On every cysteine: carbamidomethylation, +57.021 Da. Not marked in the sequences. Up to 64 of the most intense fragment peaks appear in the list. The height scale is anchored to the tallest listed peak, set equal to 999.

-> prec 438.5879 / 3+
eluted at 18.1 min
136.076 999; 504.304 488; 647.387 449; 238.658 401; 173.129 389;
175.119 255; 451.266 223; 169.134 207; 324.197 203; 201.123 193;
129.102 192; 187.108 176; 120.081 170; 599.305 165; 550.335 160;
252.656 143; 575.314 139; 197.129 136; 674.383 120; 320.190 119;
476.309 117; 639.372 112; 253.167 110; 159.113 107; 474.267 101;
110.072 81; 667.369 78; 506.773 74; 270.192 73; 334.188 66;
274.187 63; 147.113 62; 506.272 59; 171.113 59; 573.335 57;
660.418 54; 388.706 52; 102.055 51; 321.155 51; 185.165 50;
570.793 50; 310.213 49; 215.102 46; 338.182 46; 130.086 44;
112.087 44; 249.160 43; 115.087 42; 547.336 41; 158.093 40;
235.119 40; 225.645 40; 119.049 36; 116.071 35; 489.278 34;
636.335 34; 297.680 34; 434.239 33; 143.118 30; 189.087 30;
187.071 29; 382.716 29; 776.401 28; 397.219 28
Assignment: LRPHYPVLYR (confidence 99%)
Modified residues: none | Elemental formula: C63H96N18O13 | Precursor error: +1.1 ppm | Matched intensity: 55% | Backbone bonds with an ion: 7 of 9 | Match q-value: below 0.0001 | Protein: Glycine dehydrogenase (decarboxylating) (gcvP, B6ES35) | Location: 790-799 | Neutral mass: 1312.742 Da | Order taken from the database: L1-R2, P3-H4
Interpreted peaks:
mz,ion
175.119,y1+
338.182,y2+
451.266,y3+
550.335,y4+
647.387,y5+
324.197,y5++
270.192,b2+
504.304,b4+
252.656,b4++
667.369,b5+
334.188,b5++
382.716,b6++
158.093,y1-NH3+
321.155,y2-NH3+
434.239,y3-NH3+
397.219,y6-NH3++
253.167,b2-NH3+
476.309,a4+
639.372,a5+
169.134,PV-CO internal
197.129,PV internal
235.119,PH internal
310.213,PVL internal
110.072,imm H
112.087,imm R-NH3
136.076,imm Y

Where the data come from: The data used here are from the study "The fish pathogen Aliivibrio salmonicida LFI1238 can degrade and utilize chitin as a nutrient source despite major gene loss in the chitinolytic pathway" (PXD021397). The sample material stems from Aliivibrio salmonicida LFI1238. Conditions of this sample: strain: LFI1238; medium: minimal medium with 1% beta-chitin as sole carbon source; time: mid-exponential phase. The peptides result from digestion with trypsin. Data were collected with HCD fragmentation on Q Exactive.